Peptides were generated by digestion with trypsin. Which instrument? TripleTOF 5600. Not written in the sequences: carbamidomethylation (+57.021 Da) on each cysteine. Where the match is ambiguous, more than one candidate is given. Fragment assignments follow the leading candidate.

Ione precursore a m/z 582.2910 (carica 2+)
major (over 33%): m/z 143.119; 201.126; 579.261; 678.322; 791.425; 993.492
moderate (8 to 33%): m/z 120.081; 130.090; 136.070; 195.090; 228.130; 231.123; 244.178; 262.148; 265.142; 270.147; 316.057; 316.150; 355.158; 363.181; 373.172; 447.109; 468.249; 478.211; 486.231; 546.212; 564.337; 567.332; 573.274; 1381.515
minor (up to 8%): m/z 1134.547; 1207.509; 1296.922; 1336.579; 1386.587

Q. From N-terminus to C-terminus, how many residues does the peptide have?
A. Number of residues: 11.

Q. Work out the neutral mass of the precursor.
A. That works out to 1162.567 Da: (m/z − 1.00728) × 2.

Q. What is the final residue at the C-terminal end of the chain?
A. Residue: lysine (K).

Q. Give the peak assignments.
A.
| m/z | ion |
|---|---|
| 363.181 | y_3 +TDK |
| 478.211 | y_4 +D |
| 579.261 | y_5 +T |
| 678.322 | y_6 +V |
| 791.425 | y_7 +L |
| 993.492 | y_9 +SD |
| 373.172 | b_4 |
| 355.158 | b_4-H2O |
| 468.249 | b_5-H2O |
| 143.119 | a_2 |
| 316.150 | int LSD |

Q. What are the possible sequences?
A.
1) GLSDLVTDTDK (prob. 0.99)

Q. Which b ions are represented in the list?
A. b4.

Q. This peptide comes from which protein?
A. Phosphatase IMPL1, chloroplastic (IMPL1, Q94F00), residues 116 to 126; the same sequence is also encoded elsewhere (other genes: 3).

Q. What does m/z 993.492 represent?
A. The peak at m/z 993.492 is assigned to y_9, which represents the last 9 residues (SDLVTDTDK), charge 1+.

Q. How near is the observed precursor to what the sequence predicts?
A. Using the theoretical m/z of 582.2932, one obtains an error of -3.7 ppm.